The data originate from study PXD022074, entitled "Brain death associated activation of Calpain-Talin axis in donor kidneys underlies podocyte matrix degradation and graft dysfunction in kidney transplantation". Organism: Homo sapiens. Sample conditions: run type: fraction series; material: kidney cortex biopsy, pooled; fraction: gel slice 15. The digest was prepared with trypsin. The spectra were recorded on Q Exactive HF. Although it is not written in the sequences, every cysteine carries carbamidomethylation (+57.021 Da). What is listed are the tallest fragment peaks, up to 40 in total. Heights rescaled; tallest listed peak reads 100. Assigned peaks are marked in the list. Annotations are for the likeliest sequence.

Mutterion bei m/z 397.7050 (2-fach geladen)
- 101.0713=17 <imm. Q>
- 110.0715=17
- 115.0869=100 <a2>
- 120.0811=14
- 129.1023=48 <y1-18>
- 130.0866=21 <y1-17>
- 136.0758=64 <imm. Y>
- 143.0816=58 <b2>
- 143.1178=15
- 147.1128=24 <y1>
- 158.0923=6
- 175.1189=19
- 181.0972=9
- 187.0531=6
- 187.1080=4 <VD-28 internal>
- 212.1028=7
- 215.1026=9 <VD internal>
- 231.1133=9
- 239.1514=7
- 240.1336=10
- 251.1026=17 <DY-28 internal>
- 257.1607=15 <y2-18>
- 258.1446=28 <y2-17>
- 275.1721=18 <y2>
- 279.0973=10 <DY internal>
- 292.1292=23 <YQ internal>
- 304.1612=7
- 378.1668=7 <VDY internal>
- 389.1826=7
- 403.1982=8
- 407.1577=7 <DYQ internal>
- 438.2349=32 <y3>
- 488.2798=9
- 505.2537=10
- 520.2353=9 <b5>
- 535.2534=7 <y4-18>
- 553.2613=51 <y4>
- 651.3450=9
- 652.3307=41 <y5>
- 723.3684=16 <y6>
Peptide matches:
  AAVDYQK | very strong
Mods: none
Molecular formula: C35H55N9O12
Monoisotopic mass: 793.3970 Da
Precursor mass error: -2.0 ppm
Bonds covered: 6 of 6
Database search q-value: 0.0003
Protein: S-adenosylmethionine synthase isoform type-2 (MAT2A, P31153)
Location: 75-81
Species: Homo sapiens
Observed mass: 793.395 Da